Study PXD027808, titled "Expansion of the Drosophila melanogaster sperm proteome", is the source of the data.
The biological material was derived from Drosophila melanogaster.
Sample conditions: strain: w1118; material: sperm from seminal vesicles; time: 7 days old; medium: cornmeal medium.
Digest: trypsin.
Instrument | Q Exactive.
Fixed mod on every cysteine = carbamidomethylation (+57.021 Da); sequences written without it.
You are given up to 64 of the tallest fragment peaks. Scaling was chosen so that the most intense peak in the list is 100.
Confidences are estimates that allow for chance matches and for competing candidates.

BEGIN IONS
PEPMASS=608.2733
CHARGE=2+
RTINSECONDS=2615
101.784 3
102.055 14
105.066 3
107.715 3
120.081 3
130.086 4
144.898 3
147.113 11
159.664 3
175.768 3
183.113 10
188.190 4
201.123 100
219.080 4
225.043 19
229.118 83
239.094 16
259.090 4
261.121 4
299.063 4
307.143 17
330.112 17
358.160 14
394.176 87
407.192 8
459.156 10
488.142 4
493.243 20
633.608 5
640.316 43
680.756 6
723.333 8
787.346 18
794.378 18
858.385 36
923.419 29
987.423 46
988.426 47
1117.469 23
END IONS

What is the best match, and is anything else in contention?
VEEAM(+15.99)FVSCK
P(correct): 0.99

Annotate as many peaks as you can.
y1	147.113
y2	307.143
y3	394.176
y4	493.243
y5	640.316
y6	787.346
y7	858.385
y8	987.423
b2	229.118
b3	358.160
y1-NH3	130.086
a2	201.123
AM(+15.99) internal	219.080
EE internal	259.090
imm. E	102.055
imm. F	120.081
y8 13C	988.426

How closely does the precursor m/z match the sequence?
Theoretical m/z = 608.2728, thus error = +0.7 ppm.